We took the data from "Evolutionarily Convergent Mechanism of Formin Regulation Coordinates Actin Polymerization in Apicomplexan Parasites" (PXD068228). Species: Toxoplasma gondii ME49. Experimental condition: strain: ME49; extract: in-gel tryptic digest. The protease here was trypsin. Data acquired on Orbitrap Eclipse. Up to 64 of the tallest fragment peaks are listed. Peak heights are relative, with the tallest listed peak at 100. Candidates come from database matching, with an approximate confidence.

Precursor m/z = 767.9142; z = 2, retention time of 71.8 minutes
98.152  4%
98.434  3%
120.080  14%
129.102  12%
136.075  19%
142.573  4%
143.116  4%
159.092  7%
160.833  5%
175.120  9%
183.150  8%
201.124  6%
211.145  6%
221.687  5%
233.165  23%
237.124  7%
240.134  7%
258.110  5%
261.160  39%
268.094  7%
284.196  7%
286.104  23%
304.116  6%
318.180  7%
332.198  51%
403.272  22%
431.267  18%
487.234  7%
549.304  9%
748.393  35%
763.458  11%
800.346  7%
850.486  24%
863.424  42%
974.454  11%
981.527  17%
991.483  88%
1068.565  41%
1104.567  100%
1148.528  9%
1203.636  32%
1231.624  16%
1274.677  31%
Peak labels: 1104.567 is y(10) | 991.483 is y(9) | 332.198 is b(3) | 863.424 is y(8) | 261.160 is b(2) | 748.393 is y(7) | 1203.636 is y(11) | 1274.677 is y(12) | 233.165 is a(2) | 403.272 is a(4) | 431.267 is b(4) | 120.080 is Imm-F | 974.454 is y(9)-NH3 | 549.304 is y(5) | 175.120 is y(1) | 318.180 is internal-FAV | 284.196 is internal-AVI
Candidates, best first:
1. LFAVIQDAQTSVSR (prob. 99%)
Modified residues: none; Monoisotopic mass: 1533.8151 Da; Explained intensity: 66%; Bond coverage: 8 of 13; Protein: ATP-dependent RNA helicase (TGME49_270620, S8EYD0); Organism: Toxoplasma gondii; Measured neutral mass: 1533.814 Da; Residues the ladder does not order: L1-F2, A8-Q9, T10-S13